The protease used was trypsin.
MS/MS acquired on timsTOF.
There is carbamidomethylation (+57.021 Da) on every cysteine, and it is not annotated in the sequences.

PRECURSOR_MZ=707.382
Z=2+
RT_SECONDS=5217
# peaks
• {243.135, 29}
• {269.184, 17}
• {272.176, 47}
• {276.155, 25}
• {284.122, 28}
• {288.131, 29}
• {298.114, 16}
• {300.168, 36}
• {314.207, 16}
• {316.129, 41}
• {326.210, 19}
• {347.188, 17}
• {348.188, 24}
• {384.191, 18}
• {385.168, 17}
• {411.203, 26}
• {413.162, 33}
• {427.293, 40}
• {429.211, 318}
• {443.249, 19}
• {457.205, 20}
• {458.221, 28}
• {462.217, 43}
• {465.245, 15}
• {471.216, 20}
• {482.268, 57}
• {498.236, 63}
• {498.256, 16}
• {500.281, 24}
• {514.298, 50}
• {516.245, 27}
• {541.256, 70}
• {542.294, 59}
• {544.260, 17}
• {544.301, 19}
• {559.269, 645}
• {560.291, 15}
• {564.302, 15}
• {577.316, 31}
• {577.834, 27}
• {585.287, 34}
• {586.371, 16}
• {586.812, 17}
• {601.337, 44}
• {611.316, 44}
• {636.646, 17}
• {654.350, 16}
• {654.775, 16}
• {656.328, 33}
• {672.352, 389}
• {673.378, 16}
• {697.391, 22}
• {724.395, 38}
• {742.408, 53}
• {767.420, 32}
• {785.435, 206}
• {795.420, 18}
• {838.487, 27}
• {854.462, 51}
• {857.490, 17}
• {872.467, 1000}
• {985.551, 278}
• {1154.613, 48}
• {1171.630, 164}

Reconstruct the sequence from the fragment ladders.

A neutral mass of 1412.749 Da follows from the precursor at m/z 707.382 with charge 2+.

In the y series, reading runs from the C-terminus and begins at water plus a proton (19.018):
y2 276.155: +257.137 = maybe E + K, or R + T; order not shown
y3 347.188: +71.033 = A
y4 462.217: +115.029 = D
y5 559.269: +97.052 = P
y6 672.352: +113.083 = L/I
y7 785.435: +113.083 = L/I
y8 872.467: +87.032 = S
y9 985.551: +113.084 = L/I
y10 1171.630: +186.079 = W
From the last y ion to the whole peptide (MH+): 242.13 = maybe E + L/I, or K + N; order not shown

b fragments, read from the N-terminus, starting with one proton (1.007):
b2 243.135: +242.128 = maybe E + L/I, or K + N; order not shown
b3 429.211: +186.076 = W
b4 542.294: +113.083 = L/I
b6 742.408: +200.114 = maybe L/I + S, or T + V; order not shown

So far the sequence reads {242.128}WLSLLPDA{257.137}, with masses in place of the unread parts. Leu and Ile weigh the same, so both are written L.

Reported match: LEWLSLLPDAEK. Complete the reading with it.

The gap of 242.128 is LE, calculated 242.127.
The gap of 257.137 is EK, calculated 257.138.
The peptide's calculated mass is 1412.755 Da.

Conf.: secure
Fragment assignments:
b2 243.135
internal-WL-CO 272.176
y2 276.155
internal-PDA 284.122
internal-EW-CO 288.131
internal-WL 300.168
internal-LSL 314.207
internal-EW 316.129
y3 347.188
b3-H2O 411.203
internal-PDAE 413.162
b3 429.211
y4 462.217
internal-WLSL 500.281
a4 514.298
internal-EWLS 516.245
y5-H2O 541.256
b4 542.294
y5 559.269
y10-H2O 2+ 577.316
b5-H2O 611.316
y6 672.352
b6-H2O 724.395
b6 742.408
y7-H2O 767.420
y7 785.435
y8-H2O 854.462
y8 872.467
y9 985.551
y10-NH3 1154.613
y10 1171.630